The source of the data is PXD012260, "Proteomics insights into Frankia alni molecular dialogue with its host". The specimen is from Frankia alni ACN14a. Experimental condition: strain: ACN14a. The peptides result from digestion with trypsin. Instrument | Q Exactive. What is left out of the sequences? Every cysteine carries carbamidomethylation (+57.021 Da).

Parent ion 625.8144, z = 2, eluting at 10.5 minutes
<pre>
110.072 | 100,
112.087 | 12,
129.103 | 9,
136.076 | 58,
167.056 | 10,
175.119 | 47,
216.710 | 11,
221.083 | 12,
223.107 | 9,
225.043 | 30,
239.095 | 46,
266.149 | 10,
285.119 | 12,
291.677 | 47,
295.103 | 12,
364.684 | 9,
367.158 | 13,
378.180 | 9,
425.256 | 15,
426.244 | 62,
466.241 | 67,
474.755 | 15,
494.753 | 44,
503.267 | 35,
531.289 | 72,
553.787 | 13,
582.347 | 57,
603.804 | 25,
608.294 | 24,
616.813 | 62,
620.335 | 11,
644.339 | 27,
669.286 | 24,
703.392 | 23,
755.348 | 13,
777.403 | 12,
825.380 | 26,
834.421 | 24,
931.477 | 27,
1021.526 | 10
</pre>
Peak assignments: y1 175.12; y4 426.24; y5 582.35; y9++ 474.76; y10++ 503.27; y11++ 553.79; b8 669.29; b9 825.38; y7-NH3 777.40; y8-NH3 834.42; y9-NH3 931.48; y9-NH3++ 466.24; y10-NH3++ 494.75; b4-H2O 285.12; parent-H2O++ 616.81; PGPD internal 367.16; immonium R-NH3 112.09
Call: GSTGPGPDRPGPR
Assignment confidence: 0.99
Not ruled out: n/a
Mods: none
Molecular formula: C51H83N19O18
Error: -1.7 ppm
Matched intensity: 48%
From protein: PLL-like beta propeller domain-containing protein (FRAAL2217, Q0RNM0)
Residues: 158-170
Taxon: Frankia alni
Precursor neutral mass: 1249.614 Da
Residues the ladder does not order: G1-S2, P5-D8, P10-P12